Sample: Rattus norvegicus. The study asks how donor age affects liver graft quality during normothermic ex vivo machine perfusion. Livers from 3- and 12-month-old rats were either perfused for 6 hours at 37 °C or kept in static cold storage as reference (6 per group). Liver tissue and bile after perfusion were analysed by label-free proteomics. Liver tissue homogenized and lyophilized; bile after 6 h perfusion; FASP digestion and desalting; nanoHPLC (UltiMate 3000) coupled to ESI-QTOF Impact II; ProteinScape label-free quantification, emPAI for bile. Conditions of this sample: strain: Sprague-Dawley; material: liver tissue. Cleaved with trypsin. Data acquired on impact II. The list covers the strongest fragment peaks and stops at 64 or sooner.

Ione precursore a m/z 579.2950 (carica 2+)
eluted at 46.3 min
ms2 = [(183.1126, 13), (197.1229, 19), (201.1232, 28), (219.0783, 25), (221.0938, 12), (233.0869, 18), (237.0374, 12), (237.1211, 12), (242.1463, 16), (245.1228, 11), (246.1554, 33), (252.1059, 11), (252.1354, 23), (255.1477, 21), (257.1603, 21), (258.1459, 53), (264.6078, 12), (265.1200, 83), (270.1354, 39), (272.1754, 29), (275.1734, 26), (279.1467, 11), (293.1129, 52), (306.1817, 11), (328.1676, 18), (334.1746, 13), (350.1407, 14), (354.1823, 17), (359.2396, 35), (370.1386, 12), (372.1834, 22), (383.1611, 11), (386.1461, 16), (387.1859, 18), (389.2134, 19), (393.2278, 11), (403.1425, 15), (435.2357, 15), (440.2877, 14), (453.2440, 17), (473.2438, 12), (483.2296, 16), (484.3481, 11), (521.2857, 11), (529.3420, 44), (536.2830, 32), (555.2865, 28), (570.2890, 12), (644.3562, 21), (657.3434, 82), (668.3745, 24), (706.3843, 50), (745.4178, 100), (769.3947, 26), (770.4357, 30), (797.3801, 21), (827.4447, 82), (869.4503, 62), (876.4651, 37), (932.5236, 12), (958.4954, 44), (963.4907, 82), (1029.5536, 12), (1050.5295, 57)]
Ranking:
1. QAMGLWAQPR, 0.99
Modifications: none
Chemical formula: C51H80N16O13S
Calculated monoisotopic mass: 1156.5811 Da
Error: -4.9 ppm
Bond coverage: 5 of 9
Protein: Alpha-methylacyl-CoA racemase (Amacr, P70473)
Location: 199-208
Organism: Rattus norvegicus
Peak identities: 272.18 y_2, 657.34 y_5, 770.44 y_6, 827.44 y_7, 958.50 y_8, 255.15 y_2-17, 483.23 b_5-18, 570.29 precursor-18^2+